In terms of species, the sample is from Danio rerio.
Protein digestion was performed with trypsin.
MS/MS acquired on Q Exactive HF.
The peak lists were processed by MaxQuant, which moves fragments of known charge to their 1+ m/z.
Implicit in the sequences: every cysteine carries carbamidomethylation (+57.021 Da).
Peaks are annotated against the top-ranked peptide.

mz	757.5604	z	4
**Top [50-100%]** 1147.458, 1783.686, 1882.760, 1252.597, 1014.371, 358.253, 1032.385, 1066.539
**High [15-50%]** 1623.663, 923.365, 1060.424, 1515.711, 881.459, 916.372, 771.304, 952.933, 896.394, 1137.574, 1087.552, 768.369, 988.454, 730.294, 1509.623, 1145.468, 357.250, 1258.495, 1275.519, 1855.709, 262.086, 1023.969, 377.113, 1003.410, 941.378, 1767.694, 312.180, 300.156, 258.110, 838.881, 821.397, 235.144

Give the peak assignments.
312.180 [y2]; 730.294 [y5]; 916.372 [y6]; 1003.410 [y7]; 1060.424 [y8]; 1147.458 [y9]; 1275.519 [y10]; 1509.623 [y12]; 1623.663 [y13]; 1783.686 [y14]; 1882.760 [y15]; 771.304 [b7]; 1032.385 [b9]; 1145.468 [b10]; 1258.495 [y10-NH3]; 1014.371 [b9-H2O]; 262.086 [internal-CT]

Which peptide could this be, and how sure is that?
FDAHGDQCTIVCNSFQSGSWCEEHR
Certainty: secure
Close rivals: none close